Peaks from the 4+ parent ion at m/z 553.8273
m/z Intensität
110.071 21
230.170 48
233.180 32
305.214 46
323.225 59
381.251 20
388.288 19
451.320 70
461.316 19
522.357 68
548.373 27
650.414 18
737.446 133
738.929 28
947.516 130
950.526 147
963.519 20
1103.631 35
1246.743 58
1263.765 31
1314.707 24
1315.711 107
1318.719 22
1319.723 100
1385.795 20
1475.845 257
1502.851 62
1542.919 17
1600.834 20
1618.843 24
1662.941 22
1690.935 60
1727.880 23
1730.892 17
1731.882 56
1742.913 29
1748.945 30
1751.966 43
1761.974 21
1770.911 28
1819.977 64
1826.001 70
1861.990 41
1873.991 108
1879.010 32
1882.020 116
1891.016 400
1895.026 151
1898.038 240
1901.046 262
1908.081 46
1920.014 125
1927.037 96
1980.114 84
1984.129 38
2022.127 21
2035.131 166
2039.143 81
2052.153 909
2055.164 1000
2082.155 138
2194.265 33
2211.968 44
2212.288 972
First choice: [+304.2071]-RPGESK[+304.2071]PDSQAK[+304.2071]
Estimated probability: 90%
Elemental formula: C77[13C]21H165N21[15N]6O29 | Mass error: +0.4 ppm | Intensity explained: 25% | Backbone bonds with an ion: 6 of 11 | Organism: Rattus norvegicus
Marked peaks:
305.214  whole tag
451.320  y1+
461.316  b1+
522.357  y2+
650.414  y3+
737.446  y4+
1246.743  b6-NH3+
1263.765  b6+
1475.845  b8+
1662.941  a10+
1690.935  b10+
1751.966  y11+
1761.974  b11+
2212.288  precursor+

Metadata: Source organism: Rattus norvegicus. Recorded for this sample: material: hippocampus; time: aged (70 weeks old at start); tmt mix: ethanol gavage and water gavage rats; fraction: 8. The sample was digested using trypsin. The mass spectrometer was Q Exactive HF.